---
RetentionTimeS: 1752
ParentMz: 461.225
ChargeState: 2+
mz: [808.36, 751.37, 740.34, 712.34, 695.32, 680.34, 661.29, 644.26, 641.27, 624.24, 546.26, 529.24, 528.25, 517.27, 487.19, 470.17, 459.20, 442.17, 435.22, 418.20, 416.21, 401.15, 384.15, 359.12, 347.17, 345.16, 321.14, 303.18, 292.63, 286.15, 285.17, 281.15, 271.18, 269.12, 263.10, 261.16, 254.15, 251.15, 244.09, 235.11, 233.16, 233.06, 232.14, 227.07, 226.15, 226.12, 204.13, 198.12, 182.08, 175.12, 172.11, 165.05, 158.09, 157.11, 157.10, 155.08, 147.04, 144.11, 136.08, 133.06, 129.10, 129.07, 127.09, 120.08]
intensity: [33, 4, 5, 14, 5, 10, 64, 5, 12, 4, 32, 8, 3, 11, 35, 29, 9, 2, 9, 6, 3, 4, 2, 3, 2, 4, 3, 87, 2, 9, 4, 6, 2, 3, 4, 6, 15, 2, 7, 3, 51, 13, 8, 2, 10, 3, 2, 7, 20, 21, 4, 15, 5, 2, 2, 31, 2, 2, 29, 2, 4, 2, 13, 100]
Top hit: LFDQDQR [99%]
Mods: none | Formula: C39H60N12O14 | Monoisotopic mass: 920.4352 Da | Explained intensity: 55% | Bonds covered: 6 of 6 | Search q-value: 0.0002 | Protein: Catalase (PTSG_08456, F2UJR4) | Position in protein: 540-546 | Neutral mass: 920.435 Da | Residues the ladder does not order: none
Peaks accounted for: 120.08 [imm F]; 157.11 [y1-H2O]; 158.09 [y1-NH3]; 175.12 [y1]; 233.16 [a2]; 235.11 [internal FD-CO]; 244.09 [internal DQ]; 261.16 [b2]; 263.10 [internal FD]; 285.17 [y2-H2O]; 286.15 [y2-NH3]; 303.18 [y2]; 359.12 [internal DQD]; 418.20 [y3]; 528.25 [y4-H2O]; 529.24 [y4-NH3]; 546.26 [y4]; 644.26 [y5-NH3]; 661.29 [y5]; 808.36 [y6]

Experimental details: Cleaved with trypsin.